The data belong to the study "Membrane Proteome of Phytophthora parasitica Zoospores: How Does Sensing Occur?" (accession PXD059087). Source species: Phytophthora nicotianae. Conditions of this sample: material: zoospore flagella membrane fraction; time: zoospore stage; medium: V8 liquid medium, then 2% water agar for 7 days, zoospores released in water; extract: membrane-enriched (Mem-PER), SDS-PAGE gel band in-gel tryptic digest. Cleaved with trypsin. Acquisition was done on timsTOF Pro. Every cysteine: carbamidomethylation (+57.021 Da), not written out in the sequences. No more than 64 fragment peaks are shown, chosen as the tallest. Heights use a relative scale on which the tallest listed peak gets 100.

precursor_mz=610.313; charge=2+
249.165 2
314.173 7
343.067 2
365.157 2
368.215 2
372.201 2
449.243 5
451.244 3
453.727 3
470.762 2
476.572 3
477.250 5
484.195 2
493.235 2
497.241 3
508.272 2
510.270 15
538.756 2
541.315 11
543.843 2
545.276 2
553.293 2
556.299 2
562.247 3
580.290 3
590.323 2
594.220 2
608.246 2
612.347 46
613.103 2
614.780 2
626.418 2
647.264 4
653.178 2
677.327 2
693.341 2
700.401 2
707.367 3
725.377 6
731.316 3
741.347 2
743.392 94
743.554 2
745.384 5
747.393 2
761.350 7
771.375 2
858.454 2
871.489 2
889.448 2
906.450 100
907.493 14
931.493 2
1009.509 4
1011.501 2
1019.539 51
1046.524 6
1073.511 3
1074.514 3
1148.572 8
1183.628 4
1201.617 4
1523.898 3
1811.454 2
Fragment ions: 541.315 is y5+, 612.347 is y6+ +A, 743.392 is y7+ +M, 372.201 is y7++, 906.450 is y8+ +Y, 453.727 is y8++, 1019.539 is y9+ +L, 510.270 is y9++, 1148.572 is y10+ +E, 314.173 is b3+ +AEL, 1073.511 is b10+, 725.377 is y7-H2O+, 1074.514 is b10+ iso1
Best hit: AELYMASHGIK
Confidence in the match: firm, 99%
Modifications: none | Bond coverage: 7 of 10 | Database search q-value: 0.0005 | Precursor neutral mass: 1218.611 Da | Order not shown by the fragments: S7-I10